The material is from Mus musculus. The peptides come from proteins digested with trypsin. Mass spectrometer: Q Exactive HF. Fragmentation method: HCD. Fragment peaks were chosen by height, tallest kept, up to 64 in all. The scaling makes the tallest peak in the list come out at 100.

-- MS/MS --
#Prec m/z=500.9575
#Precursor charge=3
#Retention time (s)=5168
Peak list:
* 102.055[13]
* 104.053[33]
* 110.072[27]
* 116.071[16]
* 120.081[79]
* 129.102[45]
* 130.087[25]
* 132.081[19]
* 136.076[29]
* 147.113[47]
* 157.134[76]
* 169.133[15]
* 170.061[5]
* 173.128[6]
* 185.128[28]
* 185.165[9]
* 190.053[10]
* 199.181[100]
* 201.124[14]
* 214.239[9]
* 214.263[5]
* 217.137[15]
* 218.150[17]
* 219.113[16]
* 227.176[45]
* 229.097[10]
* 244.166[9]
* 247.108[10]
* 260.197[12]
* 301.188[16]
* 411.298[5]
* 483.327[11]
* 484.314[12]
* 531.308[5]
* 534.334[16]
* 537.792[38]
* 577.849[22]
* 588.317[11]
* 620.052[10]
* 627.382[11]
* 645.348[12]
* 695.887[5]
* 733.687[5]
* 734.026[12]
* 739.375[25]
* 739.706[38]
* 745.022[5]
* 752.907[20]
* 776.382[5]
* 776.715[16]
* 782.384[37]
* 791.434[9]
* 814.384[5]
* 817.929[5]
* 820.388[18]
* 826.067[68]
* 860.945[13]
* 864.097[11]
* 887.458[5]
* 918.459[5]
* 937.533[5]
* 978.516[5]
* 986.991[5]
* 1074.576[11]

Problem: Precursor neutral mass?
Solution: First m/z − 1.00728, then × 3: 1499.851 Da.

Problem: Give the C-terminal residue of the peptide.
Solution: The residue is lysine (K).

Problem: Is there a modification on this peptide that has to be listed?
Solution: No, there is none to report.

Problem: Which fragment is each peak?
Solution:
y1: 147.113
y2: 244.166
y6: 791.434
y8: 1074.576
y8(2+): 537.792
y9(2+): 588.317
b2: 227.176
y1-H2O: 129.102
y1-NH3: 130.087
a2: 199.181
Imm-Y: 136.076

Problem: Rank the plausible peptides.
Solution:
1) ILVTPWDYRIPK - 0.99